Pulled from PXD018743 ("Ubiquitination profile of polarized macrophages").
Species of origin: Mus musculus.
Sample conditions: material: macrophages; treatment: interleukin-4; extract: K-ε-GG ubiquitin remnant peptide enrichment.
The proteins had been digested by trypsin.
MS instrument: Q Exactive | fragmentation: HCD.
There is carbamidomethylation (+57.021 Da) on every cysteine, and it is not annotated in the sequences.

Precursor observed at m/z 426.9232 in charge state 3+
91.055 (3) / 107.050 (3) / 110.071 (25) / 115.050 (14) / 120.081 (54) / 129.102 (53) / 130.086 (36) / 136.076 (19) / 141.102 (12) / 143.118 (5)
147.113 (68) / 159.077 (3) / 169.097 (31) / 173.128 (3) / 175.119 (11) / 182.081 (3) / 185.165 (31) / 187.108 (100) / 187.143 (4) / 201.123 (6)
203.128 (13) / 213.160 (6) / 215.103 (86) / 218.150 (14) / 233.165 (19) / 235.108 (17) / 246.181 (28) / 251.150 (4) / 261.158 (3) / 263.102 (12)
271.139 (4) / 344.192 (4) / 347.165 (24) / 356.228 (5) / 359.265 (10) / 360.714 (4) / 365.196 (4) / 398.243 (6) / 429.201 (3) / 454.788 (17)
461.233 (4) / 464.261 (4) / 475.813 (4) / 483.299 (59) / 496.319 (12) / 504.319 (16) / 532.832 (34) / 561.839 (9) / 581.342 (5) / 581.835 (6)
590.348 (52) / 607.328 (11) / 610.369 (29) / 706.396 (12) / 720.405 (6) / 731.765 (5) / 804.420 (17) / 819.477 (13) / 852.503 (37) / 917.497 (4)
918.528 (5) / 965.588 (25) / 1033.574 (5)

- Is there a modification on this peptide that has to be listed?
  Yes, namely a diglycine remnant of ubiquitin on K5.

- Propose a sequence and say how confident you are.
  VDVLK[GG]NHLVK, 0.99

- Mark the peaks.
  147.113 y(1), 246.181 y(2), 359.265 y(3), 496.319 y(4), 610.369 y(5), 852.503 y(6), 965.588 y(7), 483.299 y(7)++, 532.832 y(8)++, 590.348 y(9)++, 215.103 b(2), 1033.574 b(8), 129.102 y(1)-H2O, 130.086 y(1)-NH3, 581.342 y(9)-H2O++, 581.835 y(9)-NH3++, 187.108 a(2), 185.165 int(VL-CO), 213.160 int(VL), 251.150 int(HL), 356.228 int(LK[GG]), 365.196 int(NHL), 464.261 int(NHLV), 607.328 int(LK[GG]NH), 110.071 immonium H

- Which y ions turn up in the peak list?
  y1, y2, y3, y4, y5, y6, y7, y8 and y9.